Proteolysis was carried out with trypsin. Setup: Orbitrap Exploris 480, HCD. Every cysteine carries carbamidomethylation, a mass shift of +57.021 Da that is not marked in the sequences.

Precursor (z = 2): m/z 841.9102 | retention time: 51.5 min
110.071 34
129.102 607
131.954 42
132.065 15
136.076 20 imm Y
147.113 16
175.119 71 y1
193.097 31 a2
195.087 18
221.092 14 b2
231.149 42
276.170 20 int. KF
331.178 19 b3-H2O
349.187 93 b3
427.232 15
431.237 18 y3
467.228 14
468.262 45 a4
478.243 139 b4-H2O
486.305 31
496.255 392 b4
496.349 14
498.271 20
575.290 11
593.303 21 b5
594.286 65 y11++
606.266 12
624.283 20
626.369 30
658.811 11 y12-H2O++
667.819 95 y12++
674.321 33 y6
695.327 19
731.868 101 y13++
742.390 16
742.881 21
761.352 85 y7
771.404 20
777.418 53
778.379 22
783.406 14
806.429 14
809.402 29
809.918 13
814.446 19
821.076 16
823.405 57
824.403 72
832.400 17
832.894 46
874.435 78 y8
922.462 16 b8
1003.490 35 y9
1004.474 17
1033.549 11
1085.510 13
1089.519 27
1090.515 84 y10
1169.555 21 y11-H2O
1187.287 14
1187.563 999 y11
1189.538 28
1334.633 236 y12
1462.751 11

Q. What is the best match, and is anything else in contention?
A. GYKFPSELSGGEQQR
Confidence: secure
Could also be: none

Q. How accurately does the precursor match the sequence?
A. That is an error of -0.1 ppm, since the calculated m/z is 841.9103.

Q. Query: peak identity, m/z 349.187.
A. The ion b3 gives the peak at m/z 349.187; it corresponds to the first 3 residues (GYK), charge 1+.

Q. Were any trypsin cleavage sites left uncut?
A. 1 skipped, after K3.